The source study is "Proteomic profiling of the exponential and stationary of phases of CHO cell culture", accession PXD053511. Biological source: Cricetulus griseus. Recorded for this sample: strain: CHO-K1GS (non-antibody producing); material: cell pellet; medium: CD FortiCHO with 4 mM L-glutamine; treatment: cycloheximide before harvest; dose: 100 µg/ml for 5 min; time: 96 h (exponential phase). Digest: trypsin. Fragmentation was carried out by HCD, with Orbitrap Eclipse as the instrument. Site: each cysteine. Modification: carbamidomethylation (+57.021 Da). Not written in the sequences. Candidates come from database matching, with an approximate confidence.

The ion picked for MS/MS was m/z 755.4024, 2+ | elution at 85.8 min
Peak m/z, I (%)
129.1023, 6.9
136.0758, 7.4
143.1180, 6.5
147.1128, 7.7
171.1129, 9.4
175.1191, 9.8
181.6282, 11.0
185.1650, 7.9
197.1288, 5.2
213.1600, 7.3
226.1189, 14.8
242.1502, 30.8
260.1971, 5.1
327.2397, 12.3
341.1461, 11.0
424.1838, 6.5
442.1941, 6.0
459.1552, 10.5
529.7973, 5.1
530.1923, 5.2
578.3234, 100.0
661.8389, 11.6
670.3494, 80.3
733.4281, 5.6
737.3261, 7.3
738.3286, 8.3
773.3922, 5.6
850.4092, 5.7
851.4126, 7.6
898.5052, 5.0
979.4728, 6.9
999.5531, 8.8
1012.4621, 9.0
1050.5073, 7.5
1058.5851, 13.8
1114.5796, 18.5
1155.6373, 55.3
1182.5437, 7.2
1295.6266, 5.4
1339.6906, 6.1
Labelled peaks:
y1-H2O+	129.10
a2+	143.12
y1+	147.11
b2+	171.11
y2+	260.20
int(PQD)	341.15
int(PQDT)	442.19
y12-NH3++	661.84
y12++	670.35
y8+	898.51
y9+	999.55
y10+	1114.58
y12+	1339.69
Rank 1: AVPQDTGFSSLFLK
Est. probability: 90%
Modified residues: none
Theoretical neutral mass: 1508.7875 Da
Mass error: +1.8 ppm
Bond coverage: 6 of 13
Neutral mass: 1508.790 Da
Order not shown by the fragments: A1-V2, P3-Q4, G7-F12